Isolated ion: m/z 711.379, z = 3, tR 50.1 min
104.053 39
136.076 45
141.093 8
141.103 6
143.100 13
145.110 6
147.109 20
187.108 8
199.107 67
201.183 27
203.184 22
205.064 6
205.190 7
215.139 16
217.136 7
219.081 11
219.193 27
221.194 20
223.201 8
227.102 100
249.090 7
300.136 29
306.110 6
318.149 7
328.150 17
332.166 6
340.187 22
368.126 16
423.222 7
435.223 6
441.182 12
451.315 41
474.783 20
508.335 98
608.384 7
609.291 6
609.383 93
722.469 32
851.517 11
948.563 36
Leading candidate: VSMLATM(+15.99)GYITPEITGK(+304.21) (prob. 0.80); else VSMLATM(+15.99)GYITPELTGK(+304.21) (prob. 0.20)
The I/L forms fit the peaks equally well.
Neutral mass: 2131.115 Da
Fragment annotation (first sequence): {"y1": 451.315, "y2": 508.335, "y3": 609.383, "y4": 722.469, "y5": 851.517, "y6": 948.563, "y6++": 474.783, "b2": 187.108, "b3": 318.149, "b3-H2O": 300.136, "int(TP)": 199.107, "int(M(+15.99)G)": 205.064, "int(IT)": 215.139, "int(SM)": 219.081, "int(PE)": 227.102, "int(TM(+15.99))": 249.090, "int(TM(+15.99)G)": 306.110, "int(TPE)": 328.150, "int(PEI)": 340.187, "int(M(+15.99)GY)": 368.126, "int(GYIT)": 435.223, "Imm-M": 104.053, "Imm-Y": 136.076}

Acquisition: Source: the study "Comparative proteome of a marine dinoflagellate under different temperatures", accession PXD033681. In terms of species, the sample is from Prorocentrum donghaiense. Conditions of this sample: material: cells; medium: K medium in filtered seawater (30 psu); itraq mix: 19, 22, 25 and 28 °C, two biological replicates each. Proteins were subjected to digestion with trypsin. Instrument: Q Exactive; fragmentation: HCD.